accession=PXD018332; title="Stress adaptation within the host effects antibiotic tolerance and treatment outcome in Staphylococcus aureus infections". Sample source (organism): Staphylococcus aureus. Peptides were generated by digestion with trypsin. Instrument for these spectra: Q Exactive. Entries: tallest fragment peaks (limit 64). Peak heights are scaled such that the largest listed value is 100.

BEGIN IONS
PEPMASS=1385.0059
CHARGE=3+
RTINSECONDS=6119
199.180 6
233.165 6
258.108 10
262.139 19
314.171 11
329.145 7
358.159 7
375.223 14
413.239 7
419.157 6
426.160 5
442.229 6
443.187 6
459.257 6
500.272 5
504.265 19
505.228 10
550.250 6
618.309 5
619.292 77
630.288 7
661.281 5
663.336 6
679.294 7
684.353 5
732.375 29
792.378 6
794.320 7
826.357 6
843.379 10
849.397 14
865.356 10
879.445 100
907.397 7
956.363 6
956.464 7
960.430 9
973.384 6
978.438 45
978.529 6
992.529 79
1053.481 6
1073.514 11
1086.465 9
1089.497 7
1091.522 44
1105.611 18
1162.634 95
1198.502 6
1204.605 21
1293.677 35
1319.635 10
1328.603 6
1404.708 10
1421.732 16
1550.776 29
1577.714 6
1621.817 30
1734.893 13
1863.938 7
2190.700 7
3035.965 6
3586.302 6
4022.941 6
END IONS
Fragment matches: [(879.445, "y7"), (1162.634, "y10"), (992.529, "y8"), (619.292, "y5"), (978.438, "b9"), (1091.522, "b10"), (1293.677, "y11"), (1621.817, "y14"), (732.375, "y6"), (1550.776, "y13"), (1204.605, "b11"), (504.265, "y4"), (262.139, "y2"), (1105.611, "y9"), (1421.732, "y12"), (375.223, "y3"), (849.397, "b8"), (1734.893, "y15"), (314.171, "internal EAL"), (1073.514, "b10-H2O"), (1319.635, "b12"), (1404.708, "y12-NH3"), (258.108, "internal QE"), (505.228, "internal FIDE"), (960.430, "b9-H2O"), (358.159, "internal DEL"), (413.239, "b4"), (329.145, "internal QEA"), (1863.938, "y16"), (663.336, "b6"), (442.229, "internal QEAL"), (199.180, "a2"), (443.187, "internal ANQE"), (500.272, "b5")]
Peptide call: ILADSYADELIDQESANQEALELAEQMGIIFIDEIDK - very strong
Mods: none
Chemical formula: C181H286N42O67S
Error: -0.6 ppm
Share of listed intensity explained: 81%
Backbone bonds with an ion: 23 of 36
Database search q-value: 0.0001
Protein match: ATP-dependent protease ATPase subunit HslU (hslU, P63796)
Position in protein: 248-284
Precursor neutral mass: 4151.996 Da
Residues the ladder does not order: I1-D4, A7-D8, Q13-L21, D36-K37